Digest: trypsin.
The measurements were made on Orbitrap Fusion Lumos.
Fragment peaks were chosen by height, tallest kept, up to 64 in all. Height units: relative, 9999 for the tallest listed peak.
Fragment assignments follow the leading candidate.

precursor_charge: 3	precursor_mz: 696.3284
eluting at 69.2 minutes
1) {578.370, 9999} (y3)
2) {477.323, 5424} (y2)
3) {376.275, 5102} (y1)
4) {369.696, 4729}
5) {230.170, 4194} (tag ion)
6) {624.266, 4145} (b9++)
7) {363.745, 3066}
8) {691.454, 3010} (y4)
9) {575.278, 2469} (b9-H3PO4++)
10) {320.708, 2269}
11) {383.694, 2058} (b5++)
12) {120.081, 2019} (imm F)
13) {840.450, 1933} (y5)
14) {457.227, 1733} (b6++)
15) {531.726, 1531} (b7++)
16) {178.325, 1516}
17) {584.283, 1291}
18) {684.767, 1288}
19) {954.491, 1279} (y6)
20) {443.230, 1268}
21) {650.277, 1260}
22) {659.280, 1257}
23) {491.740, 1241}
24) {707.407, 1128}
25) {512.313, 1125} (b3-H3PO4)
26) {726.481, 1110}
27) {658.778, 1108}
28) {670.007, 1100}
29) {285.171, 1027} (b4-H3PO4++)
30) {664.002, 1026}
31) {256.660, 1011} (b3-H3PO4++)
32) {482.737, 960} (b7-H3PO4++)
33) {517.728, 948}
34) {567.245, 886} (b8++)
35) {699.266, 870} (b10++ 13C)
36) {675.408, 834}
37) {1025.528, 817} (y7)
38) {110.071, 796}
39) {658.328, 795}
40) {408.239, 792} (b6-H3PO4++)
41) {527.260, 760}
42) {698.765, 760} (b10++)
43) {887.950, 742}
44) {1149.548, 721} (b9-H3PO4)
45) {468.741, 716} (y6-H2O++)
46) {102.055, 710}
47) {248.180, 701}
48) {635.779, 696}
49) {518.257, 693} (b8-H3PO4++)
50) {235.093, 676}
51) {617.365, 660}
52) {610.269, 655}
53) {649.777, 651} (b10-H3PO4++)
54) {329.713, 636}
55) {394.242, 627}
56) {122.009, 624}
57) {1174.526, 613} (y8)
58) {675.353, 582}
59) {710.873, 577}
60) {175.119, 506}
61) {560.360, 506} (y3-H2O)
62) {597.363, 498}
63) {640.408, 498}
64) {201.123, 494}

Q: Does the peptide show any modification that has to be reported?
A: Yes, this peptide has a TMT 6/10/11-plex tag on the N-terminus, phosphorylation on S3, methylthio (MMTS) blocking on C7, methylthio (MMTS) blocking on C10 and a TMT 6/10/11-plex tag on K14.

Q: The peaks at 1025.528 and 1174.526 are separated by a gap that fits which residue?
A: The spacing comes out at 148.998. That corresponds to cysteine (C) with methylthio (MMTS) blocking, residue mass 148.997.

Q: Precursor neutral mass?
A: The expression (m/z − 1.00728) × 3 evaluates to 2085.963 Da.

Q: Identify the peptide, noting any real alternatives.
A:
1. (tmt)-RGS(ph)GVFC(mmts)ANC(mmts)LTTK(tmt), near certain, 99%

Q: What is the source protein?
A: Zinc finger transcription factor Trps1 (Trps1, Q925H1), residues 890 to 903.

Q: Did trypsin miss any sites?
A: The number of missed sites is 1: after R1.